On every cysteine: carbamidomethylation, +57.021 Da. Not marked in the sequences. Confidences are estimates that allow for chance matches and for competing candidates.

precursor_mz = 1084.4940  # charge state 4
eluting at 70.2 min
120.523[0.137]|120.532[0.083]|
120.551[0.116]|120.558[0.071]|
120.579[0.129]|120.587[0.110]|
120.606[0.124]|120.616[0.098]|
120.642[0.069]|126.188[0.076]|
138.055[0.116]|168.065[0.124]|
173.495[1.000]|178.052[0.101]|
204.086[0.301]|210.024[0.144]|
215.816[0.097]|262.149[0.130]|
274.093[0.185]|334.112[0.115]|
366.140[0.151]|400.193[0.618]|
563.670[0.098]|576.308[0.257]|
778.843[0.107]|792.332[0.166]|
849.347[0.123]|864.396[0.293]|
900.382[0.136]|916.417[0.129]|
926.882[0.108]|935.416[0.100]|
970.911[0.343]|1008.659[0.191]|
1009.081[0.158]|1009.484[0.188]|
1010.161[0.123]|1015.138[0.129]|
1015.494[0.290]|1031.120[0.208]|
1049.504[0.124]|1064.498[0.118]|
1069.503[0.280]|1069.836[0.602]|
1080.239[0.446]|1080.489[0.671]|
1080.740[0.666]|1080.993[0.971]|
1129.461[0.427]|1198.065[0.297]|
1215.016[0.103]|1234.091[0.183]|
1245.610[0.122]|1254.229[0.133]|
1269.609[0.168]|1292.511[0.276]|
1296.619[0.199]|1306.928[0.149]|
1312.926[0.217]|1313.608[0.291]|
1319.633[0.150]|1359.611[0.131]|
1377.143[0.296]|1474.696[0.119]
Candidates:
1) RQDPQEMEDYPGHNTAAPVQETLHGCQPVTQEDGKESR, probability 0.90
Mods: only the fixed ones; Calculated mass: 4333.9353 Da; Mass error: +2.7 ppm; Explained intensity: 50%; Bonds covered: 11 of 37; Source protein: Tumor necrosis factor receptor superfamily member 5 (Cd40, P27512); Position in protein: 234-271; Organism: Mus musculus; Measured neutral mass: 4333.947 Da
Interpreted peaks:
* 262.15 = y2+
* 400.19 = b3+
* 576.31 = y5+
* 792.33 = b13++
* 849.35 = b14++
* 864.40 = y15++
* 926.88 = b16-NH3++
* 970.91 = b17++
* 1015.14 = y28+++
* 1049.50 = y9+
* 1069.50 = y29+++
* 1069.84 = y29+++ M+1
* 1080.24 = parent-NH3++++
* 1080.49 = parent-NH3++++ M+1
* 1080.74 = parent-NH3++++ M+2
* 1080.99 = parent-NH3++++ M+3
* 1129.46 = b9+
* 1198.07 = y21++
* 1245.61 = y11+
* 1292.51 = b10+
* 1319.63 = y24++

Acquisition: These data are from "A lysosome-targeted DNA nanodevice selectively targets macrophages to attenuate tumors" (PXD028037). The sample material stems from Mus musculus. Proteins were digested with trypsin. Spectra from Orbitrap Fusion Lumos, fragmentation method HCD.